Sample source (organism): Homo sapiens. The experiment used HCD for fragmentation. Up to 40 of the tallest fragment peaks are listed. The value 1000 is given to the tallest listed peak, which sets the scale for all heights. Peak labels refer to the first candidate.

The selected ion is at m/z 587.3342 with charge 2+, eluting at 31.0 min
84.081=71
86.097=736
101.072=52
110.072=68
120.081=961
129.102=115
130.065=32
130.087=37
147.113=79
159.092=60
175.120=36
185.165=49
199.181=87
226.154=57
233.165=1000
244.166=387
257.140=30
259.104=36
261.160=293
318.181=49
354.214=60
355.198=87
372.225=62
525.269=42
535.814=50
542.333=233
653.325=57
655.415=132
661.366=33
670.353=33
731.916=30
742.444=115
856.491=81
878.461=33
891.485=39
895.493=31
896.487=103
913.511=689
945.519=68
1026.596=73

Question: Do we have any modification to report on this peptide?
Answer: No.

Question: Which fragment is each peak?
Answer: y1+ +K (147.113), y2+ +P (244.166), y3+ +Q (372.225), y5+ +GL (542.333), y6+ +L (655.415), y7+ +S (742.444), y8+ +N (856.491), y9+ +G (913.511), y10+ +L (1026.596), b2+ +FL (261.160), b3+ +G (318.181), y1-H2O+ (129.102), y1-NH3+ (130.087), y2-H2O+ (226.154), y3-H2O+ (354.214), y3-NH3+ (355.198), y9-H2O+ (895.493), y9-NH3+ (896.487), a2+ (233.165), int. GNS (259.104), Imm-K-NH3 (84.081), Imm-L/I (86.097), Imm-Q (101.072), Imm-F (120.081)

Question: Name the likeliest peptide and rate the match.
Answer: FLGNSLGLQPK [very strong, 99%]

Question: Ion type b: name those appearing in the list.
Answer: b2 and b3.

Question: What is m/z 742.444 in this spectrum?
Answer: m/z 742.444 corresponds to y7+, i.e. the last 7 residues (SLGLQPK), charge 1+.

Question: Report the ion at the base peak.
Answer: m/z: 233.165 | Ion: a2+ | Description: the first 2 residues (FL), charge 1+, minus CO

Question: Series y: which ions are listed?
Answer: y1, y2, y3, y5, y6, y7, y8, y9 and y10.